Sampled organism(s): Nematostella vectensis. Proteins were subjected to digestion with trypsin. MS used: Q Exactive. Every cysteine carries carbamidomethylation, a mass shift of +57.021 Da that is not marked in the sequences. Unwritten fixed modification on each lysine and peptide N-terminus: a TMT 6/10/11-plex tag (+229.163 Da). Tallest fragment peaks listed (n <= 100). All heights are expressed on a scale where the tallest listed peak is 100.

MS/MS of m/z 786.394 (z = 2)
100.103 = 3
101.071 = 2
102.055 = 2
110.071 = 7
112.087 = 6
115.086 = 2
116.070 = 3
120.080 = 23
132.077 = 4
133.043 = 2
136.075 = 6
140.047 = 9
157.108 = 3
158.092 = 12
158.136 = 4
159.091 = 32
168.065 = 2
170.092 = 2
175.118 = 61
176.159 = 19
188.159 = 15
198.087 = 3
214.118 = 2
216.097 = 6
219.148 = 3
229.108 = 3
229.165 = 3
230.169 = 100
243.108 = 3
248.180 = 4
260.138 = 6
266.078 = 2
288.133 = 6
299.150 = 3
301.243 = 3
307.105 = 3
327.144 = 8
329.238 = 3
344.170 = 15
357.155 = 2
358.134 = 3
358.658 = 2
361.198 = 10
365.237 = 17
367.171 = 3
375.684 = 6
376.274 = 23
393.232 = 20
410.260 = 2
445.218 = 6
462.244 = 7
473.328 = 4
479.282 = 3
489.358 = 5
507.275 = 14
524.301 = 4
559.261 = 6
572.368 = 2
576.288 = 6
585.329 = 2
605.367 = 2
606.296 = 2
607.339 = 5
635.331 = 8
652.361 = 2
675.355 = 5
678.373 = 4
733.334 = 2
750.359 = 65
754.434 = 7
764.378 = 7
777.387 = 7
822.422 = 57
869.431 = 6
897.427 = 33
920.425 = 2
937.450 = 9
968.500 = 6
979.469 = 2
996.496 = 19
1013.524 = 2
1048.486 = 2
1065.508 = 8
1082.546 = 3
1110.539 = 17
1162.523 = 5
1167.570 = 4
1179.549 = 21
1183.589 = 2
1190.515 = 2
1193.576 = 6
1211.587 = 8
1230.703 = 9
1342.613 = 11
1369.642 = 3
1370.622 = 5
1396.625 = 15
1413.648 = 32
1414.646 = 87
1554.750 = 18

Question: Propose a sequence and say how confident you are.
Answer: YNQDFVNTWR, very high, 99%

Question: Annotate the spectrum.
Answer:
m/z 175.118: y1
m/z 361.198: y2
m/z 462.244: y3
m/z 576.288: y4
m/z 675.355: y5
m/z 822.422: y6
m/z 937.450: y7
m/z 1065.508: y8
m/z 1179.549: y9
m/z 393.232: b1
m/z 507.275: b2
m/z 635.331: b3
m/z 750.359: b4
m/z 897.427: b5
m/z 996.496: b6
m/z 1110.539: b7
m/z 1211.587: b8
m/z 157.108: y1-18
m/z 158.092: y1-17
m/z 344.170: y2-17
m/z 445.218: y3-17
m/z 559.261: y4-17
m/z 920.425: y7-17
m/z 1048.486: y8-17
m/z 1162.523: y9-17
m/z 733.334: b4-17
m/z 979.469: b6-17
m/z 1193.576: b8-18
m/z 365.237: a1
m/z 479.282: a2
m/z 607.339: a3
m/z 869.431: a5
m/z 968.500: a6
m/z 1082.546: a7
m/z 1183.589: a8
m/z 777.387: precursor-18^2
m/z 198.087: internal NT-18
m/z 214.118: internal VN
m/z 216.097: internal NT
m/z 243.108: internal NQ
m/z 260.138: internal TW-28
m/z 288.133: internal TW
m/z 358.134: internal NQD
m/z 101.071: immonium Q
m/z 112.087: immonium R-17
m/z 120.080: immonium F
m/z 136.075: immonium Y
m/z 159.091: immonium W
m/z 230.169: intact tag

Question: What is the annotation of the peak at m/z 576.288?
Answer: It is y4 at m/z 576.288: the last 4 residues (NTWR), charge 1+.

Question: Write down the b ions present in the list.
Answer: b1, b2, b3, b4, b5, b6, b7 and b8.

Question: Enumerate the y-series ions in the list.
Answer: y1, y2, y3, y4, y5, y6, y7, y8 and y9.

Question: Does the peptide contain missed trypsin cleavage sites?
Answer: It has none.